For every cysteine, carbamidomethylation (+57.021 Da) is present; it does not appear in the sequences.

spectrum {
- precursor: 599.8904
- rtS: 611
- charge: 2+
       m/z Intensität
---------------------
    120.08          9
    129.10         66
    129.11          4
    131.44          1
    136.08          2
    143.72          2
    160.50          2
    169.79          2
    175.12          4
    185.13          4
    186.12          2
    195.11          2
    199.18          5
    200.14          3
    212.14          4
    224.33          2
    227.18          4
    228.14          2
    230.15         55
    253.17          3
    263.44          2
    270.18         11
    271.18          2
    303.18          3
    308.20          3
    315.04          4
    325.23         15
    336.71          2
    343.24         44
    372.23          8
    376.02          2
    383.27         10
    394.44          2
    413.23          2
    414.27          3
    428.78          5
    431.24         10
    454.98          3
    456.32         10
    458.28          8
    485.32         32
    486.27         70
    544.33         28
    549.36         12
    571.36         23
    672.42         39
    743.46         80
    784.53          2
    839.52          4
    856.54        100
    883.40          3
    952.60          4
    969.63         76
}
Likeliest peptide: TKIIAKIQQR - 99%
Modifications: none
Chemical formula: C53H99N17O14
Precursor error: +8.8 ppm
Source protein: Cilia- and flagella-associated protein 298 (CFAP298, P57076)
Taxon: Homo sapiens
Precursor neutral mass: 1197.766 Da
Peaks accounted for: y1 (175.12), internal-IA (185.13), internal-II-CO (199.18), internal-AK (200.14), b2-H2O (212.14), internal-II (227.18), b2 (230.15), y2 (303.18), b3-H2O (325.23), y5++ (336.71), b3 (343.24), y6++ (372.23), y3-H2O (413.23), y7++ (428.78), y3 (431.24), b4 (456.32), y8++ (485.32), y4 (544.33), y9++ (549.36), y5 (672.42), y6 (743.46), y7-NH3 (839.52), y7 (856.54), y8-NH3 (952.60), y8 (969.63)

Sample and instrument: The sample comes from Homo sapiens. Proteins were digested with trypsin. Precursor fragmentation: HCD.